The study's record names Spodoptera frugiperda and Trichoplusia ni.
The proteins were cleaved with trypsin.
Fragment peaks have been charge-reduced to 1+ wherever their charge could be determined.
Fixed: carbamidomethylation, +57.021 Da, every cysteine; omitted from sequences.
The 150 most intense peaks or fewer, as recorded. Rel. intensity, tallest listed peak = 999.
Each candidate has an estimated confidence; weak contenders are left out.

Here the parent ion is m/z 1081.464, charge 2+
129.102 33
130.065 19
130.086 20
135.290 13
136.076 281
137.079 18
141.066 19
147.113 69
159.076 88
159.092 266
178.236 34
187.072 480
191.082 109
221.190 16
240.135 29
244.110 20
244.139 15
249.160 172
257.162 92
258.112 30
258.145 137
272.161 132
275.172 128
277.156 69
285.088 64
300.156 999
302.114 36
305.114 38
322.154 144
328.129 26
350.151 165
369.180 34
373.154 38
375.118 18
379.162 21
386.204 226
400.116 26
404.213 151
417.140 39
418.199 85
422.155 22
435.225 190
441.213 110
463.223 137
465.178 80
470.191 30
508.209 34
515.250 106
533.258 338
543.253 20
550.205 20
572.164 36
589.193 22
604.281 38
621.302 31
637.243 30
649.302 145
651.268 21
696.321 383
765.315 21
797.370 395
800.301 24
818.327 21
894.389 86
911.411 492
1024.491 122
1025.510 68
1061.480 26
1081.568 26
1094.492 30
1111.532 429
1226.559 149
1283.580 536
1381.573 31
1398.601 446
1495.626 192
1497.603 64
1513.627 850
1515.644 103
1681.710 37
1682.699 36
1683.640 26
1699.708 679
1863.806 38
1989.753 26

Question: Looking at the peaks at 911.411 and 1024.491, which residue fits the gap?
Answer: gap=113.080; residue=leucine or isoleucine (L/I); residue mass=113.084

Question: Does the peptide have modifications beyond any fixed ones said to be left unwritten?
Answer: No.

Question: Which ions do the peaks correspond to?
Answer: y1 +K (147.113) | y2 +Q (275.172) | y3 +E (404.213) | y4 +E (533.258) | y5 +Y (696.321) | y6 +T (797.370) | y7 +N (911.411) | y8 +L (1024.491) | y9 +S (1111.532) | y10 +D (1226.559) | y11 +G (1283.580) | y12 +D (1398.601) | y13 +D (1513.627) | y14 +W (1699.708) | b2 +GE (187.072) | b3 +L (300.156) | b4 +Y (463.223) | b5 +W (649.302) | y1-H2O (129.102) | y1-NH3 (130.086) | y2-H2O (257.162) | y2-NH3 (258.145) | y3-H2O (386.204) | y4-H2O (515.250) | y7-NH3 (894.389) | y9-NH3 (1094.492) | y12-NH3 (1381.573) | y13-H2O (1495.626) | y14-H2O (1681.710) | a2 (159.076) | a3 (272.161) | a4 (435.225) | a5 (621.302) | internal-LY-CO (249.160) | internal-LY (277.156) | internal-WD (302.114) | internal-YW-CO (322.154) | internal-YW (350.151) | internal-DGDS (375.118) | internal-NTY (379.162) | internal-WDD (417.140) | internal-YEE (422.155) | internal-YWD (465.178) | Y immonium (136.076) | W immonium (159.092) | Y immonium iso1 (137.079) | y14-H2O iso1 (1682.699)

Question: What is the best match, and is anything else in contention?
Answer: GELYWDDGDSLNTYEEQK [99%]

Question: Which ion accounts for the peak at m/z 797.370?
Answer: The peak at m/z 797.370 comes from y6, that is, the last 6 residues (TYEEQK), charge 1+.

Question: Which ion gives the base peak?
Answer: The identity of the m/z 300.156 peak is b3: the first 3 residues (GEL), charge 1+.